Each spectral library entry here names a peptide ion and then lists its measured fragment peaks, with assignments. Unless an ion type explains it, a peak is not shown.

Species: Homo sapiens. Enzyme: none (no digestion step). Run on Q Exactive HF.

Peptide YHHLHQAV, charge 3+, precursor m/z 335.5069
72.082	999	immonium V
84.045	397	immonium Q-NH3
86.097	85	immonium L/I
100.076	85	y1-H2O
101.072	425	immonium Q
110.072	497	immonium H
118.087	225	y1
136.076	404	immonium Y
266.126	55	internal HQ
301.130	211	b2
388.210	42	internal HHL
438.188	65	b3
516.270	42	internal HLHQ
551.270	59	b4
660.336	52	a5
688.332	79	b5
Conf.: 99%